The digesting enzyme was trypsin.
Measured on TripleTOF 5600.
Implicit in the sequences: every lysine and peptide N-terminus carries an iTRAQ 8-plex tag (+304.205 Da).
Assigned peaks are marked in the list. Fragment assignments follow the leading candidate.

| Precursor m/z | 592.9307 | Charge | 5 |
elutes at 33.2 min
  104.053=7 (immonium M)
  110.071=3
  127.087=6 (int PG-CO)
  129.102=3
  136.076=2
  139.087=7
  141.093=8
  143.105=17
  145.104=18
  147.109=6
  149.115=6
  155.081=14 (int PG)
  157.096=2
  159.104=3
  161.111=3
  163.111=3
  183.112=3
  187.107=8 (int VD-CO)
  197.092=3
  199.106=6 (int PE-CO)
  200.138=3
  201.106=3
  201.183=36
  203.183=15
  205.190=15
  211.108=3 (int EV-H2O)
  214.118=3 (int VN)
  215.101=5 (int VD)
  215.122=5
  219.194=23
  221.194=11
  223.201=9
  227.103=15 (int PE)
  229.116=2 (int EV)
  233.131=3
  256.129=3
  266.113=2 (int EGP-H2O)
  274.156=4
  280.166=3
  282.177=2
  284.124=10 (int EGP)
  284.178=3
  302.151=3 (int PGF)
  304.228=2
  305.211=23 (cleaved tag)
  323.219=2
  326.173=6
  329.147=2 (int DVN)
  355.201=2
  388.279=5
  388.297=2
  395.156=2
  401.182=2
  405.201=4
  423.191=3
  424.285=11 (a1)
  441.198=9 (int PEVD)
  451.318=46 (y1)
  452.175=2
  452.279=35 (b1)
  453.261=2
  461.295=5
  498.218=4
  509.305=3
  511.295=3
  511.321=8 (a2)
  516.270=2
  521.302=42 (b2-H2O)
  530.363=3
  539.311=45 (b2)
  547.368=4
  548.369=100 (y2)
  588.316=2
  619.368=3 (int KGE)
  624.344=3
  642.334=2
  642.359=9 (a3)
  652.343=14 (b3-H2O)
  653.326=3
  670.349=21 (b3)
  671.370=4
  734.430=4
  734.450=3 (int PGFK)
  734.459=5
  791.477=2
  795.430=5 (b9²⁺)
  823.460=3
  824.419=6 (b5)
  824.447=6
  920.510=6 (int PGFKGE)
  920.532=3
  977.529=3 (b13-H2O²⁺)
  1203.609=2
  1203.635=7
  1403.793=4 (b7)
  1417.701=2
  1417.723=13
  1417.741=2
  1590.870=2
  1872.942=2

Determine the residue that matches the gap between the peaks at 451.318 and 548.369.
The gap comes to 97.051. The residue that fits is proline (P), residue mass 97.053.

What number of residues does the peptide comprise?
Length: 19 residues.

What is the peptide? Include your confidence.
1. FSMPGFKGEGPEVDVNLPK 0.99